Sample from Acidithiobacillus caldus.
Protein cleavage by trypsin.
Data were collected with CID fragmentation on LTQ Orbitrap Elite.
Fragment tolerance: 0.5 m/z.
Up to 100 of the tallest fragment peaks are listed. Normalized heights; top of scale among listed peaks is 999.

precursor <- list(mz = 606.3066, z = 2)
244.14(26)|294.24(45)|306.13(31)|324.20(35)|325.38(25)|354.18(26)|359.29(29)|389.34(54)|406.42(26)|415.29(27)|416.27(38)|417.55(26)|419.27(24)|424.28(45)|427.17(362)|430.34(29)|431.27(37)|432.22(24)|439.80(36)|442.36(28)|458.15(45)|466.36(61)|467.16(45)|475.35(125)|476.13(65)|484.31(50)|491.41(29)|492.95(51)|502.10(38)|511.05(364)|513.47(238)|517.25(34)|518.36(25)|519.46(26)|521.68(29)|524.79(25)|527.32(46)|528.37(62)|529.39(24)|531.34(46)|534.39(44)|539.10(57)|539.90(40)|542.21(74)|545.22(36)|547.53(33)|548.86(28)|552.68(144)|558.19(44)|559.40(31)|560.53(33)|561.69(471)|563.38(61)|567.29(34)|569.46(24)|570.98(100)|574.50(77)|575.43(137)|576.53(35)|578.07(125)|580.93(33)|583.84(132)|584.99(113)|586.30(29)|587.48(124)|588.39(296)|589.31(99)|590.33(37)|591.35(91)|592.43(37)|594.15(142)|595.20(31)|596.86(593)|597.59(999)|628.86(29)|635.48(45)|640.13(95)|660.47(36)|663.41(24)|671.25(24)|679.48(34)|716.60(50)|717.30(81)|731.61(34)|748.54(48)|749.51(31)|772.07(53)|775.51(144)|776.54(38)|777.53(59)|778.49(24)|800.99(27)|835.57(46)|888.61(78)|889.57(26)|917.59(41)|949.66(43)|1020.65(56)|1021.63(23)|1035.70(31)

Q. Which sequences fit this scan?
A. EGHLDETALAR (99%)

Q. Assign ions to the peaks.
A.
ion	m/z
y3	359.29
y4	430.34
y5	531.34
y6	660.47
y7	775.51
y8	888.61
b3	324.20
b8++	427.17
b3-H2O	306.13
b4-H2O	419.27
b5-H2O	534.39
b6-H2O	663.41
y9++ or y5-H2O	513.47
precursor-H2O++	597.59
y7 isotope	776.54
y8 isotope	889.57

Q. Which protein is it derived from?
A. Pyruvate dehydrogenase (Acetyl-transferring) E1 component subunit alpha (BAE27_02745, A0A1E7YQ63), residues 299 to 309.

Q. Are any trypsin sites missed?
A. Zero.